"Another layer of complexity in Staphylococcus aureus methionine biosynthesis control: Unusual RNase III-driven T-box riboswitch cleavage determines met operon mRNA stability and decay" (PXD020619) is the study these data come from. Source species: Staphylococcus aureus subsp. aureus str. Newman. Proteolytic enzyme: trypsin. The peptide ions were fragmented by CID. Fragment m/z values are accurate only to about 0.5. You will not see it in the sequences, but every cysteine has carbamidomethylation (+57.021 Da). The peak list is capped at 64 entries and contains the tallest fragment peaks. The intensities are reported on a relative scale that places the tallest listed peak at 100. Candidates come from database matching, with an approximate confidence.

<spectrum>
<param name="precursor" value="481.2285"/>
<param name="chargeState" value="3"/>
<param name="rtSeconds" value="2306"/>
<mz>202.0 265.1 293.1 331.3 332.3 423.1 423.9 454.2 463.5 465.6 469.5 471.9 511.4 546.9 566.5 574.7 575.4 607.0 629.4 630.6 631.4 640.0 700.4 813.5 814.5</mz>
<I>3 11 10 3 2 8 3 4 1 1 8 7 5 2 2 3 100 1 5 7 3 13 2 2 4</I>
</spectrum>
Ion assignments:
* 454.2 = y8++
* 511.4 = y9++
* 546.9 = y10++
* 575.4 = y11++
* 640.0 = y12++
* 293.1 = b2
* 265.1 = a2
Proposed peptide: YEGANPTGSFKDR (fairly high, 90%)
PTMs: none | Molecular formula: C62H92N18O22 | Calculated mass: 1440.6634 Da | Precursor mass error: +0.2 ppm | Matched intensity: 69% | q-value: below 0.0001 | Organism: Staphylococcus aureus | Measured neutral mass: 1440.664 Da